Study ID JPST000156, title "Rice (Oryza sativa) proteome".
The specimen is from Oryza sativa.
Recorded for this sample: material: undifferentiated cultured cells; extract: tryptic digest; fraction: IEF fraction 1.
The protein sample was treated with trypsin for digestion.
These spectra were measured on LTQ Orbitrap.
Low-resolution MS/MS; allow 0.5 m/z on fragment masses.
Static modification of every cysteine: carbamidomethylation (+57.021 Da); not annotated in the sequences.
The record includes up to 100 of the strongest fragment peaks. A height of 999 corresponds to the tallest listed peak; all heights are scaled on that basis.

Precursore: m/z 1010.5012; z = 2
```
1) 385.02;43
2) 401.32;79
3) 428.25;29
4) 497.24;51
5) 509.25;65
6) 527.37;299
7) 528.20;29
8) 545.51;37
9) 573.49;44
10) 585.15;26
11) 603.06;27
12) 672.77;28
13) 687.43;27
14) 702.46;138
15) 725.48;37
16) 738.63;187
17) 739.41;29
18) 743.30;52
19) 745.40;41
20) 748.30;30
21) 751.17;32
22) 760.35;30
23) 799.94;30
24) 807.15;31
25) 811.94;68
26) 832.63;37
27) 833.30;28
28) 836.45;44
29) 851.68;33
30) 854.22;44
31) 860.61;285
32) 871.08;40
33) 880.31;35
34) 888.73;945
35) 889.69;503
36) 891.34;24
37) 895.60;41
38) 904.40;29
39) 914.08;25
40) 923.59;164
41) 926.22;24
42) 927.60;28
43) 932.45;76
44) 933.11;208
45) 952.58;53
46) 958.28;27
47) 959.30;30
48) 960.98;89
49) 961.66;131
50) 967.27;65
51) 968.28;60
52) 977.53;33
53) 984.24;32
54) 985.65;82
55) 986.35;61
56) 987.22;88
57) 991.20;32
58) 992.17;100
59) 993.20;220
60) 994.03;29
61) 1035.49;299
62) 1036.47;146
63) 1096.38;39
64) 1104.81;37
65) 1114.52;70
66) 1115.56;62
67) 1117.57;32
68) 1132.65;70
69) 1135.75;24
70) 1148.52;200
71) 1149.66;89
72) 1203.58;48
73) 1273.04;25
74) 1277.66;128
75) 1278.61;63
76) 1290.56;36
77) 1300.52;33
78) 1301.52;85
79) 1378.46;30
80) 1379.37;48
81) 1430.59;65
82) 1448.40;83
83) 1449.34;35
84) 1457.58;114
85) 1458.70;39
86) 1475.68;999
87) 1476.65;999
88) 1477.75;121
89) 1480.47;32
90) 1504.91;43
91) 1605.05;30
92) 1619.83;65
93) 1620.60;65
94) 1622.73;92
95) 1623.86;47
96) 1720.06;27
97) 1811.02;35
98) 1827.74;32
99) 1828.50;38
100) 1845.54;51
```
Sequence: VGSGPFPTELFGEEGDLLR
Certainty: confident
Could also be: none close
Modifications: none; Theoretical neutral mass: 2018.9949 Da; Error: -3.5 ppm; Explained intensity: 61%; Backbone bonds with an ion: 11 of 18; Source protein: Adenylosuccinate synthetase 1, chloroplastic (PURA1, Q10R17); Residues: 336-354; Taxon: Oryza sativa
Identified fragments:
y3: 401.32
y5: 573.49
y6: 702.46
y9: 1035.49
y10: 1148.52
y11: 1277.66
y13: 1475.68
y13++: 738.63
y14: 1622.73
y15++: 860.61
y18++: 960.98
b8: 743.30
b10: 985.65
b11: 1132.65
b16: 1619.83
y13-H2O: 1457.58
y17-H2O++: 923.59
b6-H2O: 527.37
b8-H2O: 725.48
b11-H2O: 1114.52
b13-H2O: 1300.52
b18-H2O: 1827.74
a15: 1476.65
y16++ or y8: 888.73
b6-H2O iso1: 528.20
y9 iso1: 1036.47
b11-H2O iso1: 1115.56
y10 iso1: 1149.66
y11 iso1: 1278.61
y14 iso1: 1623.86